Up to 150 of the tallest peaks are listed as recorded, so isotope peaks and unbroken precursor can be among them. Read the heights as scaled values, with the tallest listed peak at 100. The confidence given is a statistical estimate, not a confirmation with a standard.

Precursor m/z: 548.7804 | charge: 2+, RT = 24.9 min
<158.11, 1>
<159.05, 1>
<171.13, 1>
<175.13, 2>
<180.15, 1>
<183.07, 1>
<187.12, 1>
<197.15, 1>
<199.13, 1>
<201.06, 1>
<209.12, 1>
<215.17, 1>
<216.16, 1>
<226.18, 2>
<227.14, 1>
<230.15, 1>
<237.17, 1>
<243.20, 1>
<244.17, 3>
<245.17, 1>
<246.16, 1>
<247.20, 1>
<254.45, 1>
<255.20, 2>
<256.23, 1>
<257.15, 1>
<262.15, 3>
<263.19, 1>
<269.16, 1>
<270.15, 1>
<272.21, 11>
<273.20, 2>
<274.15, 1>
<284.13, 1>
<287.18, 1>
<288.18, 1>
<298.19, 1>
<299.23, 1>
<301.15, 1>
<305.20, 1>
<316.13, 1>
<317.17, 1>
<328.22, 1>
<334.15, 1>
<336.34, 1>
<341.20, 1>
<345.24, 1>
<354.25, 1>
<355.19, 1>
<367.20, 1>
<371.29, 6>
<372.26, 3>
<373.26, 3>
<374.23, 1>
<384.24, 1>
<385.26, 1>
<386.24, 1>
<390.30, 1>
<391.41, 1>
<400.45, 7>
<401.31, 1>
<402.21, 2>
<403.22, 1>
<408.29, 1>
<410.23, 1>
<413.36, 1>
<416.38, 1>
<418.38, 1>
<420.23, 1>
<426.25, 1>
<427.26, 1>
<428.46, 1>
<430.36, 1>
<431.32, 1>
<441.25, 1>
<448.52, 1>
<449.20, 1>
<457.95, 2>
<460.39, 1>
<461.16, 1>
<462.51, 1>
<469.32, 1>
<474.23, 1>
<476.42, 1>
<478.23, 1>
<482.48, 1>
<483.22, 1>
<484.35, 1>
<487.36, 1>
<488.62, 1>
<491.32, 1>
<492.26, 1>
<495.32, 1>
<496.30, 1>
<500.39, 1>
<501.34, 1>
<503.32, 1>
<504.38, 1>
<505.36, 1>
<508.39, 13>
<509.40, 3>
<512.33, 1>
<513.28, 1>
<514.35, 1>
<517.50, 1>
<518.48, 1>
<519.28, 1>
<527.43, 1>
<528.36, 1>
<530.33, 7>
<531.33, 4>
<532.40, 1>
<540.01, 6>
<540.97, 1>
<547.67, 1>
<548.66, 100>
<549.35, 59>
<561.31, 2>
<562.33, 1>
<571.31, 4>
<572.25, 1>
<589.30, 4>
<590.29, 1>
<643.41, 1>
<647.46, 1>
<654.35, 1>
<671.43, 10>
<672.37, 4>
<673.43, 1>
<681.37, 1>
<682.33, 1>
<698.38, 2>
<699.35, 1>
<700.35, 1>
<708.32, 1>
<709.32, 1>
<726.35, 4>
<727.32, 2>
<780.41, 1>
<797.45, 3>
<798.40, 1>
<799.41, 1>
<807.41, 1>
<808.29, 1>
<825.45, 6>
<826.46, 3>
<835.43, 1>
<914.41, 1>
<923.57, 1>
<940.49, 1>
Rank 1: (-17.03)-QADKYHVPR (prob. 0.99)
PTMs: cyclisation to pyroglutamate on the N-terminus | Elemental formula: C49H73N15O14 | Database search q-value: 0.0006 | Neutral mass: 1095.546 Da
Fragment assignments: 175.13: y1 | 183.07: b2 | 272.21: y2 | 298.19: b3 | 336.34: y5^2 | 371.29: y3 | 400.45: y6^2 | 408.29: b4-H2O | 426.25: b4 | 427.26: b4 M+1 | 457.95: y7^2 | 491.32: y4-NH3 | 492.26: y4-NH3 M+1 | 508.39: y4 | 509.40: y4 M+1 | 540.01: precursor-H2O^2 | 561.31: a5 | 571.31: b5-H2O | 572.25: b5-H2O M+1 | 589.30: b5 | 590.29: b5 M+1 | 671.43: y5 | 672.37: y5 M+1 | 698.38: a6 | 708.32: b6-H2O | 709.32: b6-H2O M+1 | 726.35: b6 | 727.32: b6 M+1 | 797.45: a7 | 807.41: b7-H2O | 825.45: b7 | 826.46: b7 M+1

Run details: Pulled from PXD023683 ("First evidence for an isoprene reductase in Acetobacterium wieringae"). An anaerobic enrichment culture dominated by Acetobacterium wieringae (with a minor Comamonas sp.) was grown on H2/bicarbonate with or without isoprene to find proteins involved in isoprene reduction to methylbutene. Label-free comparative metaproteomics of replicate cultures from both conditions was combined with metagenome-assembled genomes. Experimental condition: organism: enrichment culture (Acetobacterium wieringae and Comamonas sp.); material: cells; medium: H2/bicarbonate minimal medium; treatment: isoprene; time: 10 days. Digestion: trypsin. The fragmentation method was HCD, and the measurements were made on Orbitrap Fusion Lumos. Fragment tolerance: 0.5 m/z.